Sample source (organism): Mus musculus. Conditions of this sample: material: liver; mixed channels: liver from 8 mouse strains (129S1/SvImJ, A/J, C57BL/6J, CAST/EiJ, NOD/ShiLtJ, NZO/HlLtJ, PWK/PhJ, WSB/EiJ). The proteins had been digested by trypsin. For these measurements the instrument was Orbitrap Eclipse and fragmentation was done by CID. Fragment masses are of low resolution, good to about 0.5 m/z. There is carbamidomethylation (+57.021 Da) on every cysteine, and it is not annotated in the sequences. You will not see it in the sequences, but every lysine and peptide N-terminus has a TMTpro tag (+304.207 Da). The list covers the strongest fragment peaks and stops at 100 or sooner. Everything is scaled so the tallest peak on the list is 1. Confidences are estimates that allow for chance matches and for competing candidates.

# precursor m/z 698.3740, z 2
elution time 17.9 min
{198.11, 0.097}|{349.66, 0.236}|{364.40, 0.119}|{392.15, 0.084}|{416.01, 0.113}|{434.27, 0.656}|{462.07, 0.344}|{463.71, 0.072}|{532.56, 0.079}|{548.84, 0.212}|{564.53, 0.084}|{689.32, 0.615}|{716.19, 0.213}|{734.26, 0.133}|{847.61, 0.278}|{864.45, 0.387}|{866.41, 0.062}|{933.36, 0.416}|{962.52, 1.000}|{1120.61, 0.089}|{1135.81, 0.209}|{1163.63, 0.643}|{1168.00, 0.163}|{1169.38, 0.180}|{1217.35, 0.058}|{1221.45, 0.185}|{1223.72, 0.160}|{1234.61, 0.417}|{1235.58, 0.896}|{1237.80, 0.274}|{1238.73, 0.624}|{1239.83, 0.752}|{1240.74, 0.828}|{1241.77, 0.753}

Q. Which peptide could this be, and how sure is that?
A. SAPSSLDSATR (0.99)

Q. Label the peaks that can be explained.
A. a(1)+ at 364.40; b(1)+ at 392.15; y(4)-H2O+ at 416.01; y(4)+ at 434.27; precursor-H2O++ at 689.32; b(5)-H2O+ at 716.19; b(5)+ at 734.26; b(6)+ at 847.61; y(9)+ at 933.36; b(7)+ at 962.52; b(9)+ at 1120.61; b(10)+ at 1221.45

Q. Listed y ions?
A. y4 and y9.